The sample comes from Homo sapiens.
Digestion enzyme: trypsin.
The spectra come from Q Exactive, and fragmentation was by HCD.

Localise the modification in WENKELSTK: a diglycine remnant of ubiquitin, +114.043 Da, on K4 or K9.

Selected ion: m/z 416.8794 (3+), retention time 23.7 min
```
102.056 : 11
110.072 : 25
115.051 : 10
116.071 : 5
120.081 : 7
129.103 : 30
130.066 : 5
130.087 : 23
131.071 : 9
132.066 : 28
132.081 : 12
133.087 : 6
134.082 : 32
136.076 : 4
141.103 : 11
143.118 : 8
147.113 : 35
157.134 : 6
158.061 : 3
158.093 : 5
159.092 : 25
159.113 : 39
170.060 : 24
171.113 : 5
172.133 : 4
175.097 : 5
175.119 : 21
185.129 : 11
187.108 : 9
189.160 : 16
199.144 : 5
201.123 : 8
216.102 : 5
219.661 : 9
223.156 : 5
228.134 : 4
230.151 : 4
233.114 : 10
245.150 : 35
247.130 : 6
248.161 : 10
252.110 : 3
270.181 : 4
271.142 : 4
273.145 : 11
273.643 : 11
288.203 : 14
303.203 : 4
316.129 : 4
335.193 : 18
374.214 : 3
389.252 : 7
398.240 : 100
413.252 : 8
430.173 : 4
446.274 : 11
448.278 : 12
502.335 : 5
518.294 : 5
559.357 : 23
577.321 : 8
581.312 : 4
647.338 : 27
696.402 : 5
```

Placement on K4 fits y1 at 147.113, y3 at 335.193 and y4 at 448.278; placement on K9 does not. Modification site K4, peptide WENK[GG]ELSTK.

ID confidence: 0.99
What each peak is: y1 at 147.113 | y2 at 248.161 | y3 at 335.193 | y4 at 448.278 | y5 at 577.321 | b2 at 316.129 | b3 at 430.173 | y1-H2O at 129.103 | y1-NH3 at 130.087 | y2-H2O at 230.151 | y2-NH3++ at 116.071 | immonium E at 102.056 | immonium W at 159.092